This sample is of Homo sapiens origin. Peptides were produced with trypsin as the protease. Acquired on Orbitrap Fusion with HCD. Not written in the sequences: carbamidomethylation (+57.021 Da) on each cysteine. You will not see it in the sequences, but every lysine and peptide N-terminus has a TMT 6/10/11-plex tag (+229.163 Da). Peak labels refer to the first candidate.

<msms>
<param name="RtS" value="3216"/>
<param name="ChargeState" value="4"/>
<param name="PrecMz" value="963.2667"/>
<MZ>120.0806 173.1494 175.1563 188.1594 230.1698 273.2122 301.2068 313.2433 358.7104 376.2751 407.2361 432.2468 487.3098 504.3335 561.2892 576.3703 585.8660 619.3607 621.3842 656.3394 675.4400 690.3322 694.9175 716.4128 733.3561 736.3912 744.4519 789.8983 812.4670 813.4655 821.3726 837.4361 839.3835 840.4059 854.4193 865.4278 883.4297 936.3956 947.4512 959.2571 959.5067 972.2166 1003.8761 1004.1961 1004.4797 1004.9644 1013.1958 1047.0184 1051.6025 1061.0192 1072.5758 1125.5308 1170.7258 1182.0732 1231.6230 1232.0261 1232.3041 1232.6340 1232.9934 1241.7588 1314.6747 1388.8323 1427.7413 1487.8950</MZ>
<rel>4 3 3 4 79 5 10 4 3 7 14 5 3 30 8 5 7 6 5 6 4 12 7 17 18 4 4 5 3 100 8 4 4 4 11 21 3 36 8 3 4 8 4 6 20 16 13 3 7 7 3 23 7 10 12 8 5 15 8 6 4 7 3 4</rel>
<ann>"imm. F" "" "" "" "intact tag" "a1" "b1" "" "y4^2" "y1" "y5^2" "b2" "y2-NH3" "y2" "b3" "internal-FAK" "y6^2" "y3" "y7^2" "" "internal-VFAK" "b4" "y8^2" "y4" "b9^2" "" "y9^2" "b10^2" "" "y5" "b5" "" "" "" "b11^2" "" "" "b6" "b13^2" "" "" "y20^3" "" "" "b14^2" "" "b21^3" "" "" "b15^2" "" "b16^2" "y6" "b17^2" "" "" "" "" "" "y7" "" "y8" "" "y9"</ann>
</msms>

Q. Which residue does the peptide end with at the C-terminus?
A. K, that is, lysine.

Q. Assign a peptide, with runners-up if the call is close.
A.
- AMEEMN[+0.9840]GKDLEGENIEIVFAKPPDQK: secure

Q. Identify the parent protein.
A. Heterogeneous nuclear ribonucleoprotein Q (SYNCRIP, O60506), residues 387 to 412.

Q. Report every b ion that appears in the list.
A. b1, b2, b3, b4, b5, b6, b9, b10, b11, b13, b14, b15, b16, b17 and b21.